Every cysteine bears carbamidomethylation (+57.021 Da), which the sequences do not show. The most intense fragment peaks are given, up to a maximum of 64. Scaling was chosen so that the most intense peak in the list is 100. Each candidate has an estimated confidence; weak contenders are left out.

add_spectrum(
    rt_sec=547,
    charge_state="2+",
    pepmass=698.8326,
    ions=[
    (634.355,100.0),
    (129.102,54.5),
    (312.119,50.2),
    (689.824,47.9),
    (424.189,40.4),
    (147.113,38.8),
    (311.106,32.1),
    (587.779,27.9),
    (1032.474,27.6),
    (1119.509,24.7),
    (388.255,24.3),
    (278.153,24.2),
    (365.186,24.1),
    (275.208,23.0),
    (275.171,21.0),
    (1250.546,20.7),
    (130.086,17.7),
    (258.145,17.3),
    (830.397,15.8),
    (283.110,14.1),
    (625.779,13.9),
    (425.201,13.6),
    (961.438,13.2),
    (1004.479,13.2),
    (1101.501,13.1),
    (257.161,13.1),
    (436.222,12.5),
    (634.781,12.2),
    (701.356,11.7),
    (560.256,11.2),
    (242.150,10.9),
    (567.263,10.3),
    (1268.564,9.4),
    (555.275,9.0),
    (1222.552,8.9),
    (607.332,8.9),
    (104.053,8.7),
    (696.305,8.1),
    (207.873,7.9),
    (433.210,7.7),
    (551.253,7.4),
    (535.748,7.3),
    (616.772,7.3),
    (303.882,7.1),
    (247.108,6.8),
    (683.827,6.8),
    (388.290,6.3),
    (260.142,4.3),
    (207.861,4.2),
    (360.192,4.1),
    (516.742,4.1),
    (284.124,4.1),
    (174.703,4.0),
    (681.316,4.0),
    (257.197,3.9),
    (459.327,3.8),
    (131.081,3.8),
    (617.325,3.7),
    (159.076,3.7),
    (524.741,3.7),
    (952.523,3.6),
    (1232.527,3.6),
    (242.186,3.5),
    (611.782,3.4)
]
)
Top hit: SAEREKEMASMK
Reliability: high
Alternatives: none
PTMs: none | Precursor error: +1.4 ppm | Share of listed intensity explained: 47% | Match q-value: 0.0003 | Organism: Homo sapiens | Order taken from the database: S1-A2, R4-K6
Ions assigned: 129.10 is y1-18 | 689.82 is prec-18^2 | 147.11 is y1 | 1032.47 is b9 | 1119.51 is b10 | 278.15 is y2 | 365.19 is y3 | 1250.55 is b11 | 130.09 is y1-17 | 830.40 is b7 | 625.78 is b11^2 | 961.44 is b8 | 1004.48 is a9 | 1101.50 is b10-18 | 436.22 is y4 | 701.36 is b6 | 560.26 is b10^2 | 567.26 is y5 | 555.28 is y9^2 | 1222.55 is a11 | 104.05 is M immonium | 696.31 is y6 | 551.25 is b10-18^2 | 616.77 is b11-18^2 | 260.14 is y2-18 | 516.74 is b9^2 | 131.08 is a2 | 159.08 is b2 | 1232.53 is b11-18

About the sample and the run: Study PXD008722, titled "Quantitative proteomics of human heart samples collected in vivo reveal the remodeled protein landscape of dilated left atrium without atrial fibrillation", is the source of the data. Sample organism: Homo sapiens. The sample: material: right atrium biopsy; clinical group: mitral valve regurgitation; fraction: 7. Proteins were subjected to digestion with trypsin. The spectra come from Q Exactive, and fragmentation was by HCD.